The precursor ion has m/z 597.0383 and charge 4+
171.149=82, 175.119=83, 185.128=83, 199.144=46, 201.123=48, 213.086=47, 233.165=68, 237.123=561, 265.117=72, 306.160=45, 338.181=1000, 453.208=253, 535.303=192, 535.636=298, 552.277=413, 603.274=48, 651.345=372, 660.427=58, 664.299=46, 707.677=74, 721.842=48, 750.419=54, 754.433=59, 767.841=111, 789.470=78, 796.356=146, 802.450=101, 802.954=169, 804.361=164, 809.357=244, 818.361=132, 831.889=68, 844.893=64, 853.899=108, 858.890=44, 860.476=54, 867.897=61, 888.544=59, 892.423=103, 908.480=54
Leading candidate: TYNAVDVEGLYTLGTVVVDYR with a calcium ion in place of two protons (+37.947 Da) (unlocalised)
Confidence in the match: tentative
Observed mass: 2384.124 Da
Assigned peaks:
171.149: int(VV-CO)
175.119: y1
199.144: int(VV)
201.123: int(TV)
237.123: a2
265.117: b2
338.181: y2
453.208: y3
552.277: y4
651.345: y5
664.299: b6
750.419: y6
908.480: y8

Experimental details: Organisms in this study: Homo sapiens and Mus musculus. Protein cleavage by trypsin. Recorded on Q Exactive.